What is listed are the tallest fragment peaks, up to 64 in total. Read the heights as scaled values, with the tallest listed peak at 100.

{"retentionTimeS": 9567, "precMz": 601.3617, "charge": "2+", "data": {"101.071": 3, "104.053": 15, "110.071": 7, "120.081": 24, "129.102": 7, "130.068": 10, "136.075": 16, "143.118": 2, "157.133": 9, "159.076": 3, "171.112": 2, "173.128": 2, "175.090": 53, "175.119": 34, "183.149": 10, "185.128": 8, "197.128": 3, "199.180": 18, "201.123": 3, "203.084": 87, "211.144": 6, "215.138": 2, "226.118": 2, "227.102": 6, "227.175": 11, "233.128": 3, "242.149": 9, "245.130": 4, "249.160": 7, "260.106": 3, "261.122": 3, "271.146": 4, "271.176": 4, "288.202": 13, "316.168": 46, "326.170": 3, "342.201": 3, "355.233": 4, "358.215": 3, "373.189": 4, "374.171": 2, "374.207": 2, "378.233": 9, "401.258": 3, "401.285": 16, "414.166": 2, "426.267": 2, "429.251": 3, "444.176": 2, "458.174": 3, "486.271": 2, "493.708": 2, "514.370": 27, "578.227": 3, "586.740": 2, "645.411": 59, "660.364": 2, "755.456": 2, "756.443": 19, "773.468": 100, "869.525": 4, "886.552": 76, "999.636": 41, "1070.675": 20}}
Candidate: MALLQMLLIR (confidence 0.99)
PTMs: none
Formula: C54H100N14O12S2
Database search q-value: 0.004
Identified fragments: 175.119 is y1, 288.202 is y2, 401.285 is y3, 514.370 is y4, 645.411 is y5, 773.468 is y6, 886.552 is y7, 999.636 is y8, 1070.675 is y9, 203.084 is b2, 316.168 is b3, 429.251 is b4, 271.176 is y2-NH3, 756.443 is y6-NH3, 869.525 is y7-NH3, 175.090 is a2, 401.258 is a4, 157.133 is int AL-CO, 185.128 is int AL, 199.180 is int LL-CO, 227.175 is int LL, 242.149 is int LQ, 245.130 is int ML, 260.106 is int QM, 355.233 is int LLQ, 358.215 is int MLL, 373.189 is int LQM, 426.267 is int ALLQ, 486.271 is int LLQM, 101.071 is Imm-Q, 104.053 is Imm-M

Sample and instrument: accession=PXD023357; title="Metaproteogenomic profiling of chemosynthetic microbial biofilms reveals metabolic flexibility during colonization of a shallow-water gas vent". The sample: organism: microbial mat metagenome (Epsilon- and Gammaproteobacteria); material: filamentous microbial biofilm; setting: shallow-water marine gas vent, about 3 m depth; extract: total protein, Laemmli buffer and urea, in-gel trypsin digest; method: label-free nanoLC-MS/MS, C18, Q Exactive HF, data-dependent acquisition. Cleavage enzyme: trypsin.